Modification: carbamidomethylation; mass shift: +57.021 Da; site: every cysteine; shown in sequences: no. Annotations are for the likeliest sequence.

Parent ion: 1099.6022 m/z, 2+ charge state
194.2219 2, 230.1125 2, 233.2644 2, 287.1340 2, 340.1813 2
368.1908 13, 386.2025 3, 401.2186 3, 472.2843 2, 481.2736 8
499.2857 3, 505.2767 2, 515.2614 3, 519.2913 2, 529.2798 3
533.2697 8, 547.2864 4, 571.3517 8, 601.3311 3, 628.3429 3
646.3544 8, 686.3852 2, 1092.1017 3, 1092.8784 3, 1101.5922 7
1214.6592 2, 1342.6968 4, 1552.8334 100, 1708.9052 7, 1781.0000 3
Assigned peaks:
y4 472.28
y5 571.35
y6 686.39
y11 1342.70
y13 1552.83
y15 1708.91
b6 547.29
b7 646.35
b4-H2O 401.22
b6-H2O 529.28
b7-H2O 628.34
a6 519.29
int. SAA 230.11
int. SAAG 287.13
Top candidate: IFSAAGVPIEWEIVDVTPVR (90%)
Calculated mass: 2197.1783 Da | Matched intensity: 69% | Cleavages seen: 7 of 19 | Source protein: Isocitrate dehydrogenase [NAD] subunit, mitochondrial (NEZAVI_LOCUS12285, A0A9P0HKR1) | Measured neutral mass: 2197.190 Da | Stretches of unproven order: I1-A5, P8-I9, E10-V14, T17-R20

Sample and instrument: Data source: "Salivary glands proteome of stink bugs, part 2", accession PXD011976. The specimen is from Nezara viridula. Salivary glands from four mature females dissected, crushed and sonicated in extraction buffer; reduced, alkylated, cleaned up with a 2D Clean-Up Kit, digested in solution with trypsin; LC-MS/MS on Q Exactive Plus, positive ion mode. Sample details: material: salivary glands; sex and stage: mature female; extract: soluble protein extract, trypsin digest. The proteins underwent trypsin digestion. Instrument: Q Exactive Plus.